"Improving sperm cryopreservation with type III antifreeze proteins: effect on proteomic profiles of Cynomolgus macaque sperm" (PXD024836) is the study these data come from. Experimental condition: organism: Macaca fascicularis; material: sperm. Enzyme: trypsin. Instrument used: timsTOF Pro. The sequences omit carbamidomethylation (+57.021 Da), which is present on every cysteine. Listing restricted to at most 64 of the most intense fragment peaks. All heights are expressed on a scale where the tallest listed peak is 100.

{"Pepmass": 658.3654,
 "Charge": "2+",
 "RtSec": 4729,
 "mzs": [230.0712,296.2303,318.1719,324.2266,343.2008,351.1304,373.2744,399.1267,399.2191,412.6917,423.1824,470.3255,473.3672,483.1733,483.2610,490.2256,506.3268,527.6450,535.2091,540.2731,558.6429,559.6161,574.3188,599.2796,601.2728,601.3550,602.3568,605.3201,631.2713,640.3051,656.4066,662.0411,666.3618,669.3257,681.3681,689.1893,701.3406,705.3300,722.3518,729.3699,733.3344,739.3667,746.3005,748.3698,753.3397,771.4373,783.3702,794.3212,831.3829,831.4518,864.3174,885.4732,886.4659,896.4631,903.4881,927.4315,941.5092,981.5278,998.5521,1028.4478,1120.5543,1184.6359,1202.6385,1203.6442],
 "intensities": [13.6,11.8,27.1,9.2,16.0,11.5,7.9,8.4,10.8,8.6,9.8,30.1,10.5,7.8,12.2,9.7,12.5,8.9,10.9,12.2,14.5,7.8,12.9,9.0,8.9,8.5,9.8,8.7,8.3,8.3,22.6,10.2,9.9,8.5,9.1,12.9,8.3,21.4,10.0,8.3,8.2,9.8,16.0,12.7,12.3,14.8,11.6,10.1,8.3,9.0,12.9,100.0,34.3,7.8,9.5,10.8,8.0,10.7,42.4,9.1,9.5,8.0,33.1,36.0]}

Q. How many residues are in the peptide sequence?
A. It contains 11 residues.

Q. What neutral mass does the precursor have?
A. The expression (m/z − 1.00728) × 2 evaluates to 1314.716 Da.

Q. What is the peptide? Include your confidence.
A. IGFLDNWPLLK, probability 98%

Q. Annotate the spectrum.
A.
- 885.4732: y7
- 998.5521: y8
- 1203.6442: y10 isotope
- 1202.6385: y10
- 470.3255: y4
- 318.1719: b3
- 656.4066: y5
- 981.5278: y8-NH3
- 490.2256: internal-FLDN
- 1184.6359: y10-H2O
- 373.2744: y3

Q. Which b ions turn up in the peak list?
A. b3.

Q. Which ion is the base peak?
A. The peak at m/z 885.4732 is assigned to y7, which represents the last 7 residues (DNWPLLK), charge 1+.

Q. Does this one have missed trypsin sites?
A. None.